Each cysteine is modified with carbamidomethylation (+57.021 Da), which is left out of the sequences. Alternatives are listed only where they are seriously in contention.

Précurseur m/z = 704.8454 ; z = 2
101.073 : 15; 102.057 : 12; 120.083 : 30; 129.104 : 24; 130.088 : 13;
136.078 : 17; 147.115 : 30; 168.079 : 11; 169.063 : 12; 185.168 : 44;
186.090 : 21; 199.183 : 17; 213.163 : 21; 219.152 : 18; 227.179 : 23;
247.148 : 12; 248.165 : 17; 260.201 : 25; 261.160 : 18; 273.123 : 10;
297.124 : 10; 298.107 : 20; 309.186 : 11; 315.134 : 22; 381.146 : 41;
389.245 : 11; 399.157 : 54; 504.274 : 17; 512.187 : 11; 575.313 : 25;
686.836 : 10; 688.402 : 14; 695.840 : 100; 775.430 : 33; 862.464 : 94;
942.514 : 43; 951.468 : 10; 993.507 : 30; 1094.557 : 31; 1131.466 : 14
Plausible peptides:
* QGETMSSLADELK [0.99]
Mods: none; Chemical formula: C57H97N15O24S; Theoretical neutral mass: 1407.6552 Da; Error: +15.0 ppm; Cleavages seen: 11 of 12; Neutral mass: 1407.676 Da
Assignments: 695.840 prec-H2O 2+, 862.464 y(8), 399.157 b(4)-NH3, 775.430 y(7), 1094.557 y(10), 993.507 y(9), 147.115 y(1), 575.313 y(5), 260.201 y(2), 129.104 y(1)-H2O, 315.134 b(3), 186.090 b(2), 298.107 b(3)-NH3, 504.274 y(4), 101.073 a(1), 688.402 y(6), 130.088 y(1)-NH3, 169.063 b(2)-NH3, 102.057 imm E, 168.079 b(2)-H2O, 389.245 y(3), 297.124 b(3)-H2O

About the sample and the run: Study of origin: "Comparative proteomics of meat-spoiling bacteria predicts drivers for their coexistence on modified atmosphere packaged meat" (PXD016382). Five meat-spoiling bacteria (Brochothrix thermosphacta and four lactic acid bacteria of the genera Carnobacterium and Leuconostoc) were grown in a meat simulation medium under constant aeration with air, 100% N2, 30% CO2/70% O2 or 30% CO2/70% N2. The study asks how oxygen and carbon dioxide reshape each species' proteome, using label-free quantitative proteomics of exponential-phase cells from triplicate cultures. Recorded for this sample: material: bacterial cells; medium: meat simulation medium; time: exponential growth phase. Proteolytic enzyme: trypsin. Fragmentation was carried out by HCD, with Q Exactive HF-X as the instrument.